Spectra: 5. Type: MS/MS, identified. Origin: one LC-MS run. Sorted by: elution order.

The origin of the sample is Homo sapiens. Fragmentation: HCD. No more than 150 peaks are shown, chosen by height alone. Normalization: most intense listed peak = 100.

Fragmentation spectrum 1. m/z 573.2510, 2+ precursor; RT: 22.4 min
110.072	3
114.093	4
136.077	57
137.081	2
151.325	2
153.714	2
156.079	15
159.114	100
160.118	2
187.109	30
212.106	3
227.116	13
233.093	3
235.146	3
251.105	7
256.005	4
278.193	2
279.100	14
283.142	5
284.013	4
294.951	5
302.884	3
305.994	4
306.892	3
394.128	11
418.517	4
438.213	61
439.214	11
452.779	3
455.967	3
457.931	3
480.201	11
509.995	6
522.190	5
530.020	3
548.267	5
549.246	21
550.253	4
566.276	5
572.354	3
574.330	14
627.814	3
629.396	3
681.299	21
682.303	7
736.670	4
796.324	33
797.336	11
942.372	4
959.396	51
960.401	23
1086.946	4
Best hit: SVYDDQPNAH
Reliability: 99%
Peaks accounted for: 110.072 is immonium H; 136.077 is immonium Y; 137.081 is immonium Y iso1; 156.079 is y1; 159.114 is a2; 160.118 is a2 iso1; 187.109 is b2; 212.106 is internal PN; 227.116 is y2; 251.105 is internal YD-CO; 279.100 is internal YD; 283.142 is internal PNA; 394.128 is internal YDD; 438.213 is y4; 439.214 is y4 iso1; 480.201 is y8 2+; 522.190 is internal YDDQ; 549.246 is y5-NH3; 550.253 is y5-NH3 iso1; 566.276 is y5; 681.299 is y6; 682.303 is y6 iso1; 796.324 is y7; 942.372 is y8-NH3; 959.396 is y8; 960.401 is y8 iso1

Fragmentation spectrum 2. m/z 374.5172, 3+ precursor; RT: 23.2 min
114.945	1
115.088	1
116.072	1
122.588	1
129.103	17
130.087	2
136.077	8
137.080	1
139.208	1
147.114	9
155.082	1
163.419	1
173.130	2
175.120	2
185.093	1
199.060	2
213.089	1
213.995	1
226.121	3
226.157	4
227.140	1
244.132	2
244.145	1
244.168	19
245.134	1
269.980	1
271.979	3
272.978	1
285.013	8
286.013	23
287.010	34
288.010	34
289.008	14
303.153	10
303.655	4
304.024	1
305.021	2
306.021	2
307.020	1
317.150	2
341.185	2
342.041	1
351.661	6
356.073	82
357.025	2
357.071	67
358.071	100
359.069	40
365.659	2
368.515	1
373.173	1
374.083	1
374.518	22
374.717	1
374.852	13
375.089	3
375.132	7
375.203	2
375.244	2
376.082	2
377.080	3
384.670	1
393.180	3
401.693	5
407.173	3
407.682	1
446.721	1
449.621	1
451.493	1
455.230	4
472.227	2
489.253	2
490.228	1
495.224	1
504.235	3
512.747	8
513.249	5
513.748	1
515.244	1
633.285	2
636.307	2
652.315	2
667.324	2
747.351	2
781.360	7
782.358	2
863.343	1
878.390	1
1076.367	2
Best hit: PDKEYNMPK
Reliability: 90%
Peaks accounted for: 122.588 is y2 2+; 129.103 is y1-H2O; 130.087 is y1-NH3; 136.077 is immonium Y; 137.080 is immonium Y iso1; 147.114 is y1; 185.093 is a2; 213.089 is b2; 226.157 is y2-H2O; 227.140 is y2-NH3; 244.168 is y2; 317.150 is b5 2+; 341.185 is b3; 365.659 is b6-NH3 2+; 368.515 is prec-H2O 3+; 374.518 is prec 3+; 374.852 is prec 3+ iso1; 446.721 is y7-NH3 2+; 455.230 is y7 2+; 472.227 is y4-NH3; 489.253 is y4; 504.235 is y8-NH3 2+; 512.747 is y8 2+; 513.249 is y8 2+ iso1; 513.748 is y8 2+ iso2; 652.315 is y5; 781.360 is y6; 782.358 is y6 iso1

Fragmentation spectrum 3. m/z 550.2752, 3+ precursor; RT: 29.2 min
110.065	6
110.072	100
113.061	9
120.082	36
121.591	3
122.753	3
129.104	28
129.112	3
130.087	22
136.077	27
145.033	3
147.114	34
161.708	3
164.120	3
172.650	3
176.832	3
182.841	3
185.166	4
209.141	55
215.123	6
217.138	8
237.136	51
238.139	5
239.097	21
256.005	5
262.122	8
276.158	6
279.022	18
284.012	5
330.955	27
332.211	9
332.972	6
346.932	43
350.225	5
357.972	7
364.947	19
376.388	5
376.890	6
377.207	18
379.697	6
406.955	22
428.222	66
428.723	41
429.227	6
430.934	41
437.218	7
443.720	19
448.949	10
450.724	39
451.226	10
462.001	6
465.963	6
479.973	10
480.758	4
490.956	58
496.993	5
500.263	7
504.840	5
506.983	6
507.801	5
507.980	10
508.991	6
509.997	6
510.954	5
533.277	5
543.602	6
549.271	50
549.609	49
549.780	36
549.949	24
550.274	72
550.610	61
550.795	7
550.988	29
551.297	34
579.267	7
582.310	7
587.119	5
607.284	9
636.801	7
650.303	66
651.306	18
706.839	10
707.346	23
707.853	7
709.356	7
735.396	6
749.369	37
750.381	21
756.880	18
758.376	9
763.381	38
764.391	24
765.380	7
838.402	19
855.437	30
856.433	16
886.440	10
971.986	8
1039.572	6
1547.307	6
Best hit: HVISYYHVASDTEK
Reliability: 99%
Peaks accounted for: 110.065 is b2-H2O 2+; 110.072 is immonium H; 129.104 is y1-H2O; 130.087 is y1-NH3; 136.077 is immonium Y; 147.114 is y1; 209.141 is a2; 237.136 is b2; 238.139 is b2 iso1; 276.158 is y2; 332.211 is b3-H2O; 350.225 is b3; 377.207 is y3; 443.720 is y8 2+; 450.724 is b7 2+; 451.226 is b7 2+ iso1; 500.263 is b8 2+; 550.274 is prec 3+; 550.610 is prec 3+ iso1; 579.267 is y5; 582.310 is b5-H2O; 636.801 is b11 2+; 650.303 is y6; 651.306 is y6 iso1; 706.839 is y12 2+; 749.369 is y7; 763.381 is b6; 764.391 is b6 iso1; 886.440 is y8

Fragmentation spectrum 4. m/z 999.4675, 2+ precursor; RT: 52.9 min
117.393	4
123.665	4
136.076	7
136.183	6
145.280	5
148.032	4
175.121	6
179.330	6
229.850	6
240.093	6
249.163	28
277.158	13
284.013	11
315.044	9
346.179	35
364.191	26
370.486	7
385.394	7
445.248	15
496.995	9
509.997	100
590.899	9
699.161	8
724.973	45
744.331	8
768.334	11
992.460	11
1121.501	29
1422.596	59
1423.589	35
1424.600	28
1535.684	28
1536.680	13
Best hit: IYSVLGDEETFENYYR
Reliability: 99%
Peaks accounted for: 136.076 is immonium Y; 175.121 is y1; 249.163 is a2; 277.158 is b2; 346.179 is b3-H2O; 364.191 is b3; 445.248 is b4-H2O; 992.460 is y7; 1121.501 is y8; 1422.596 is y11; 1423.589 is y11 iso1; 1424.600 is y11 iso2; 1535.684 is y12; 1536.680 is y12 iso1

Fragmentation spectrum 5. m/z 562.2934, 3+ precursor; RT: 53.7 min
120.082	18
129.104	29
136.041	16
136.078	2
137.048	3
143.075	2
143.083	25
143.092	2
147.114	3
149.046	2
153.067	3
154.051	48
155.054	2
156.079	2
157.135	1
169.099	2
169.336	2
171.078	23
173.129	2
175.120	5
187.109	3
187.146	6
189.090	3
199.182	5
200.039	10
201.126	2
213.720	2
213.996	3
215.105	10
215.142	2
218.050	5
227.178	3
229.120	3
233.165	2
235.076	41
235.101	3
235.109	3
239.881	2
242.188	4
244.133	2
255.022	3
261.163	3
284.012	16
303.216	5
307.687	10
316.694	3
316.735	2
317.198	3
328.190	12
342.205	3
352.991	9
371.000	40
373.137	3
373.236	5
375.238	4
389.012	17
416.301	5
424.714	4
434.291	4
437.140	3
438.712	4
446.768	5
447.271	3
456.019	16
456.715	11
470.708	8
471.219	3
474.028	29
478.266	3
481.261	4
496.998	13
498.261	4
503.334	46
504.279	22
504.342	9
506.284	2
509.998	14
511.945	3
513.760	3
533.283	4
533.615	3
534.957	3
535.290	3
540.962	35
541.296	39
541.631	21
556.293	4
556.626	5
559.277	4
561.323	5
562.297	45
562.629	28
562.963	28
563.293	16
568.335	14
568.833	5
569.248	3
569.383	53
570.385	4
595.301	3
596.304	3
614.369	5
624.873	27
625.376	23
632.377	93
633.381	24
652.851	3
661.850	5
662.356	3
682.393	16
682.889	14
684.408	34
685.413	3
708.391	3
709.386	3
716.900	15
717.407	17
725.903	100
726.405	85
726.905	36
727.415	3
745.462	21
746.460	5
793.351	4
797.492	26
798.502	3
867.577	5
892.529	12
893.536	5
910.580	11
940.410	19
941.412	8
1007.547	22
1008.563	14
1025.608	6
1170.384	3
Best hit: SM(ox)SDLKDFLESIRK
Reliability: 99%
Peaks accounted for: 120.082 is immonium F; 129.104 is y1-H2O; 147.114 is y1; 171.078 is b2-CH4SO; 173.129 is internal SI-CO; 201.126 is internal SI; 229.120 is internal DL; 233.165 is internal FL-CO; 235.076 is b2; 242.188 is internal LK; 244.133 is internal KD; 261.163 is internal FL; 303.216 is y2; 307.687 is y5-H2O 2+; 316.694 is y5 2+; 373.137 is b4-CH4SO; 373.236 is y6 2+; 416.301 is y3; 437.140 is b4; 446.768 is y7 2+; 447.271 is y7 2+ iso1; 470.708 is b8 2+; 503.334 is y4; 504.279 is y8 2+; 504.342 is y4 iso1; 533.283 is y13 3+; 533.615 is y13 3+ iso1; 540.962 is prec-CH4SO 3+; 541.296 is prec-CH4SO 3+ iso1; 541.631 is prec-CH4SO 3+ iso2; 556.293 is prec-H2O 3+; 556.626 is prec-H2O 3+ iso1; 562.297 is prec 3+; 562.629 is prec 3+ iso1; 562.963 is prec 3+ iso2; 563.293 is prec 3+ iso3; 568.335 is y9 2+; 568.833 is y9 2+ iso1; 614.369 is y5-H2O; 624.873 is y10 2+; 625.376 is y10 2+ iso1; 632.377 is y5; 633.381 is y5 iso1; 682.393 is y11 2+; 682.889 is y11 2+ iso1; 716.900 is y12-H2O 2+; 717.407 is y12-H2O 2+ iso1; 725.903 is y12 2+; 726.405 is y12 2+ iso1; 726.905 is y12 2+ iso2; 745.462 is y6; 746.460 is y6 iso1; 793.351 is b7; 892.529 is y7; 893.536 is y7 iso1; 940.410 is b8; 941.412 is b8 iso1; 1007.547 is y8